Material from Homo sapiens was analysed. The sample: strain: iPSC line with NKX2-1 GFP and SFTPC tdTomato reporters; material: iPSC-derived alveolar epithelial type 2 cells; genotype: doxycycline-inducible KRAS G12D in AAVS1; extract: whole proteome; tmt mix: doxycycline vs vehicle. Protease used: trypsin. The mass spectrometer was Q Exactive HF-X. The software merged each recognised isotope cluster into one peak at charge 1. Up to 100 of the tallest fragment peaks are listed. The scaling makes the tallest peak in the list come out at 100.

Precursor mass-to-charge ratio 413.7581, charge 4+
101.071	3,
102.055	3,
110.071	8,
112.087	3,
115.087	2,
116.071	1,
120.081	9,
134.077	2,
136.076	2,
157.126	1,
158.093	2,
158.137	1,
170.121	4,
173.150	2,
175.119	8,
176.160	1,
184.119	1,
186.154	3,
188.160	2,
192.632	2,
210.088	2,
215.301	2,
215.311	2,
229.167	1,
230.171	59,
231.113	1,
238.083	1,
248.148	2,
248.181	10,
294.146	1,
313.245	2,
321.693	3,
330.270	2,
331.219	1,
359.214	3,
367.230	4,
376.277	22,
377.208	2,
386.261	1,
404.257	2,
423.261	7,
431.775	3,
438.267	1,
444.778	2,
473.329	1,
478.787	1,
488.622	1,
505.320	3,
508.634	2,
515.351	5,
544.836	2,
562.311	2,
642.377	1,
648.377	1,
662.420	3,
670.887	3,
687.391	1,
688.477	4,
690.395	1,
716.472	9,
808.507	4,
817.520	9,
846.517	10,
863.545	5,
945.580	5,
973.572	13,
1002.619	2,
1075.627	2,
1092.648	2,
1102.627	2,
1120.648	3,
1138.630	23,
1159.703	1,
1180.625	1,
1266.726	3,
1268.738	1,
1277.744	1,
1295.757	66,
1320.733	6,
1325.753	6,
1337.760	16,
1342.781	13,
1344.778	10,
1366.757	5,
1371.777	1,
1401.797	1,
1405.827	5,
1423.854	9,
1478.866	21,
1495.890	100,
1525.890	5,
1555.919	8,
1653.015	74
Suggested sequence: [TMT6plex]-EK[TMT6plex]EQFRK[TMT6plex] (90%)
Elemental formula: C66[13C]12H129N16[15N]3O19 | Theoretical neutral mass: 1651.0026 Da | Precursor mass error: +0.4 ppm | Bonds covered: 6 of 6 | From protein: Heterogeneous nuclear ribonucleoproteins A2/B1 (HNRNPA2B1, P22626) | Residues: 16-22 | Precursor neutral mass: 1651.003 Da | Residues the ladder does not order: none
Fragment assignments: imm(Q) = 101.071, imm(E) = 102.055, imm(R-NH3) = 112.087, imm(F) = 120.081, cleaved tag = 230.171, a(1) = 331.219, b(1) = 359.214, y(1) = 376.277, y(4)^2+ = 404.257, b(3)^2+ = 423.261, y(2)-NH3 = 515.351, y(3)-NH3 = 662.420, a(2) = 688.477, b(2) = 716.472, a(3) = 817.520, a(4) = 945.580, b(4) = 973.572, a(5) = 1092.648, b(5)-H2O = 1102.627, b(5) = 1120.648